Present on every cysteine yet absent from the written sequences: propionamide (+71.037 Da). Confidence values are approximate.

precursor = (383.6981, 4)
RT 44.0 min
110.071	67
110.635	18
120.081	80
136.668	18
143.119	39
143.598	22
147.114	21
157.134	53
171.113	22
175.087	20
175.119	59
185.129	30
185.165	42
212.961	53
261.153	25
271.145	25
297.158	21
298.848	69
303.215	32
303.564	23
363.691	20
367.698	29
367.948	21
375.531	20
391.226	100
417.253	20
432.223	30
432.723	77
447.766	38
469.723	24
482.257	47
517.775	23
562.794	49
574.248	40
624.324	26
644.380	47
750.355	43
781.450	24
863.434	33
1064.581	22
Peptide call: M[Oxidation]FIDDLHNLNKR [99%]
Modified residues: oxidation on M1 | Share of listed intensity explained: 50% | Measured neutral mass: 1530.763 Da | Order not fixed by the main ion series: M1-I3, N8-L9
Fragment assignments: 391.226 -> y6^2, 120.081 -> immonium F, 298.848 -> y7^3, 110.071 -> immonium H, 175.119 -> y1, 562.794 -> y9^2, 644.380 -> y5, 574.248 -> b5-CH4SO, 447.766 -> y7^2, 303.215 -> y2, 367.698 -> prec-CH4SO^4, 261.153 -> y6^3, 781.450 -> y6, 143.598 -> y2-NH3^2, 367.948 -> prec-CH4SO^4+i, 417.253 -> y3, 375.531 -> y9^3

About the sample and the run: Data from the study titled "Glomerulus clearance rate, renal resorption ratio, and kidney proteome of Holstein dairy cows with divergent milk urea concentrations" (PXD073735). The sample was prepared from Bos taurus. Sample conditions: strain: German Holstein; material: kidney cortex and medulla; medium: total mixed ration, 15% crude protein. Digestion was done with trypsin. Spectrometer: Q Exactive HF.